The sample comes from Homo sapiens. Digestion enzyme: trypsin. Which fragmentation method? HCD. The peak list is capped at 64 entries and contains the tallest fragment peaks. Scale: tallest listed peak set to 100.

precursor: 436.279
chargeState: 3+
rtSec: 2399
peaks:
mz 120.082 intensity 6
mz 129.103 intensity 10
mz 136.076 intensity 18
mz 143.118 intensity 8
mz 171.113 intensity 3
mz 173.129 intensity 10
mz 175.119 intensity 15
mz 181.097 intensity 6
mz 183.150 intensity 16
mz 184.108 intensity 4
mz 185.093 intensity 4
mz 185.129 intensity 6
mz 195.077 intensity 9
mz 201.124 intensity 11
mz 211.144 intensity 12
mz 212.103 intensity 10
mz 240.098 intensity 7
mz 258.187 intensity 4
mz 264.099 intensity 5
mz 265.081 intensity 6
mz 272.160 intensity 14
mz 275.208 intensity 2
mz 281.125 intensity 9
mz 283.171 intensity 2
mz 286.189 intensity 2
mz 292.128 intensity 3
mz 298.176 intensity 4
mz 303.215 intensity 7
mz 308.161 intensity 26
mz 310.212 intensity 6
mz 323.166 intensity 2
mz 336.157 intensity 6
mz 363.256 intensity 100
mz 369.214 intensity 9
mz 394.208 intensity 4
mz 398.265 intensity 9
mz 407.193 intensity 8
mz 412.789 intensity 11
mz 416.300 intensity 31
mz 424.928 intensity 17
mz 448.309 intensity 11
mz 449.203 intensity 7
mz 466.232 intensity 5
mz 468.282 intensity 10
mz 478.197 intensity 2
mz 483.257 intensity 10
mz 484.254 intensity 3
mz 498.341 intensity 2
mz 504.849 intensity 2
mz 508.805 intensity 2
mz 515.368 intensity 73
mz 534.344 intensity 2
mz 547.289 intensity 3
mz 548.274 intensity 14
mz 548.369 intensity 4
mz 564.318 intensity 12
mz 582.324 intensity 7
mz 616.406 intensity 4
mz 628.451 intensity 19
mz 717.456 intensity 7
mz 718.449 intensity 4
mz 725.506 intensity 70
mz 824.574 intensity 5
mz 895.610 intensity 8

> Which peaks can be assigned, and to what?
{"internal-AV-CO": 143.118, "internal-AV": 171.113, "internal-SI-CO": 173.129, "y1": 175.119, "internal-PI-CO": 183.150, "a2": 184.108, "internal-PS": 185.093, "internal-IA": 185.129, "b2-NH3": 195.077, "internal-SI": 201.124, "internal-PI": 211.144, "b2": 212.103, "y4^2": 258.187, "internal-SIA": 272.160, "b3-H2O": 281.125, "y2-NH3": 286.189, "internal-PSI": 298.176, "y2": 303.215, "internal-VPI": 310.212, "y6^2": 363.256, "internal-PSIA": 369.214, "b4-H2O": 394.208, "y11^3": 398.265, "y7^2": 412.789, "y3": 416.300, "y8^2": 448.309, "b5-NH3": 466.232, "internal-PSIAV": 468.282, "b5": 483.257, "y4-NH3": 498.341, "y9^2": 504.849, "y4": 515.368, "y10^2": 548.369, "b6-H2O": 564.318, "b6": 582.324, "y5": 628.451, "y6": 725.506, "y7": 824.574, "y8": 895.610}

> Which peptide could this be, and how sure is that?
1. NPSIAVPIVLKR | 0.99